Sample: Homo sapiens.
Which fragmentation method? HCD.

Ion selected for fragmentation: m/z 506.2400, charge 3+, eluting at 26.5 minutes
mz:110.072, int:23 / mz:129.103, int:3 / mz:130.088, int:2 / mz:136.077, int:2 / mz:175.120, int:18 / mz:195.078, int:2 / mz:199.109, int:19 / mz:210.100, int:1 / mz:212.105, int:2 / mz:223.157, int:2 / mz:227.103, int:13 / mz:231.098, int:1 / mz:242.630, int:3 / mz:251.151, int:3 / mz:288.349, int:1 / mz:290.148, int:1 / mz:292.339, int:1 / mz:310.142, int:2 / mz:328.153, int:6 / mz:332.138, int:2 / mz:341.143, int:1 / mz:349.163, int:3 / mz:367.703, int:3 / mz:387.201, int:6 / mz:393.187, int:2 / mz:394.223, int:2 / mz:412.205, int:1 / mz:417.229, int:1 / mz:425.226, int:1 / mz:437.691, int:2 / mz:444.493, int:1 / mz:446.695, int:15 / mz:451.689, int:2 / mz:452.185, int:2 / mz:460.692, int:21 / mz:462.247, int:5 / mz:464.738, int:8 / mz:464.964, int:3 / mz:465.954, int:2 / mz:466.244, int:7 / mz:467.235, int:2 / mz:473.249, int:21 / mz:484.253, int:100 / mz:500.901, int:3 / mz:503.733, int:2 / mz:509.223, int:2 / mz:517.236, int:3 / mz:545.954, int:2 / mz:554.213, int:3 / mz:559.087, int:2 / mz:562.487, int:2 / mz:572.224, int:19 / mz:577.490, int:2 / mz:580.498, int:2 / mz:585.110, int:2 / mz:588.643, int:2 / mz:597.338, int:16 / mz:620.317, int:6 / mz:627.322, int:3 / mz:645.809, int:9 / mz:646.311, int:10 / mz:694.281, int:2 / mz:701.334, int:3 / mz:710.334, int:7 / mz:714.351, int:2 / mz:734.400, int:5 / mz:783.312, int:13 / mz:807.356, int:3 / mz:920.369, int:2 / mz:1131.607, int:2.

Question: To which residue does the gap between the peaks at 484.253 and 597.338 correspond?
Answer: The difference is 113.085, which corresponds to leucine or isoleucine (L/I), residue mass 113.084.

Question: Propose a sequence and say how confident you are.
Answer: PETEDPNHLPPDR 0.99

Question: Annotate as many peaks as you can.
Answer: {"imm H": 110.07, "y1": 175.12, "a2": 199.11, "internal PN": 212.11, "internal HL-CO": 223.16, "b2": 227.10, "internal ET": 231.10, "y4 2+": 242.63, "internal HL": 251.15, "y2": 290.15, "b3-H2O": 310.14, "b3": 328.15, "internal PNH": 349.16, "y6 2+": 367.70, "y3": 387.20, "b8-H2O 2+": 451.69, "b8-NH3 2+": 452.19, "b8 2+": 460.69, "internal PNHL": 462.25, "y8-NH3 2+": 464.74, "y4-H2O": 466.24, "y8 2+": 473.25, "y4": 484.25, "b9 2+": 517.24, "b5-H2O": 554.21, "b5": 572.22, "y5": 597.34, "y11 2+": 645.81, "y11 2+ M+1": 646.31, "y12-H2O 2+": 701.33, "y12 2+": 710.33, "y6": 734.40, "b7": 783.31, "b8": 920.37}

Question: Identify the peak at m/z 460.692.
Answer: For m/z 460.692, the assignment is b8 2+: the first 8 residues (PETEDPNH), charge 2+.

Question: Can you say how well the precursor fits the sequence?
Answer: Calc. m/z 506.2391, error +1.8 ppm.